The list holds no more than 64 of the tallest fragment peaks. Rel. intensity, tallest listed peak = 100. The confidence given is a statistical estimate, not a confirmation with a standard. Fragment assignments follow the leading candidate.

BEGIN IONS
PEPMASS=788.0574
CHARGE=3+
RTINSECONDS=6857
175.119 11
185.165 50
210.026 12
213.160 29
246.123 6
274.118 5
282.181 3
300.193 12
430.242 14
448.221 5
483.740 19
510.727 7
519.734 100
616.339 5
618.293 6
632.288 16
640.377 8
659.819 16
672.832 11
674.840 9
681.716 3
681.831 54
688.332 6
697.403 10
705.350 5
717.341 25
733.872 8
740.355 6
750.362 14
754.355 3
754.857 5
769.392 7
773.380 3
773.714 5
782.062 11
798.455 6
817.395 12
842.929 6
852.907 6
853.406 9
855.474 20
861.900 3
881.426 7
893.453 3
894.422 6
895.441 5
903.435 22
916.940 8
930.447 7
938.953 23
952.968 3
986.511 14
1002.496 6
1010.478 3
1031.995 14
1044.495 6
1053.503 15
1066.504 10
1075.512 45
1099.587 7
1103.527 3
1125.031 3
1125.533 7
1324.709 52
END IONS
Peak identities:
y13	1324.709
a2	185.165
y21^2	1075.512
b2	213.160
y21^3	717.341
y19^2	938.953
y18^2	903.435
y9	855.474
y4	430.242
y22^3	750.362
y20^2	1031.995
y10	986.511
y16^2	817.395
b3	300.193
parent-H2O^3	782.062
y1	175.119
y21-H2O^2	1066.504
y7	697.403
y17^2 13C	853.406
y6	640.377
y19-NH3^2	930.447
y22^2 13C	1125.533
y11	1099.587
y17^2	852.907
y18-H2O^2	894.422
y20^3	688.332
y8	798.455
int(SW-CO)	246.123
int(SW)	274.118
b3-H2O	282.181
y22^2	1125.031
Sequence: IVSWATAGVDPQIMGTGPIPASR and a calcium ion in place of two protons (+37.947 Da), position not fixed by the fragments
Chance of being right: 0.90

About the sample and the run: Proteins were cut into peptides with trypsin. Acquired on Q Exactive.